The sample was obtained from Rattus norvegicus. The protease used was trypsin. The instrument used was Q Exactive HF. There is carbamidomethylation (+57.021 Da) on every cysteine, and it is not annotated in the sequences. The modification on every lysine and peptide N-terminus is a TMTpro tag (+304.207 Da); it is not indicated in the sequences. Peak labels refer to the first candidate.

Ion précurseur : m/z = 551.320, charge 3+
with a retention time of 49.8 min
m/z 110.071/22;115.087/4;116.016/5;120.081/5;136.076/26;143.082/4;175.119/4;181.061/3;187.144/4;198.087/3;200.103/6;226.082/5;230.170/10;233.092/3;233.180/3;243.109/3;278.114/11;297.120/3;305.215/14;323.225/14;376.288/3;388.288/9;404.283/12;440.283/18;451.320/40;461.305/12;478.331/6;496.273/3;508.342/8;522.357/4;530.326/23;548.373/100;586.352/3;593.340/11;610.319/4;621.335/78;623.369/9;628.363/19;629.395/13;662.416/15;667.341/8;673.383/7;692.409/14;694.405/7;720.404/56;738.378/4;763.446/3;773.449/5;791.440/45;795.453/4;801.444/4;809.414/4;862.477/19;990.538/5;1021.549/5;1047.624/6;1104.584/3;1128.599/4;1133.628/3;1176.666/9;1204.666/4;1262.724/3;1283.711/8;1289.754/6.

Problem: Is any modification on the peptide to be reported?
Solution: Nope.

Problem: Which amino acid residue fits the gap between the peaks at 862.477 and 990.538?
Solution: Gap of 128.061 observed, consistent with residue mass 128.059 for glutamine (Q).

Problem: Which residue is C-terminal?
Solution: K, that is, lysine.

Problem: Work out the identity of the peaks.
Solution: 451.320 [y1] | 548.373 [y2] | 662.416 [y3] | 404.283 [b1] | 461.305 [b2] | 621.335 [b3] | 720.404 [b4] | 791.440 [b5] | 862.477 [b6] | 990.538 [b7] | 1104.584 [b8] | 773.449 [y4-17] | 376.288 [a1] | 593.340 [a3] | 692.409 [a4] | 763.446 [a5] | 115.087 [int AA-28] | 143.082 [int AA] | 200.103 [int AQ] | 243.109 [int QN] | 305.215 [cleaved tag]

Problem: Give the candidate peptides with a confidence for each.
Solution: VGCVAAQNPK, almost certain

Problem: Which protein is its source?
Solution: DENN domain containing 4A (Dennd4a, D4A518), residues 1135 to 1144; number of other genes with the same peptide: 1.

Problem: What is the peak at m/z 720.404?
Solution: m/z 720.404 = b4; the first 4 residues (VGCV), charge 1+.

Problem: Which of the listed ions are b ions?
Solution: b1, b2, b3, b4, b5, b6, b7 and b8.

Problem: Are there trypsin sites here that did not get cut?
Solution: Missed cleavages: none.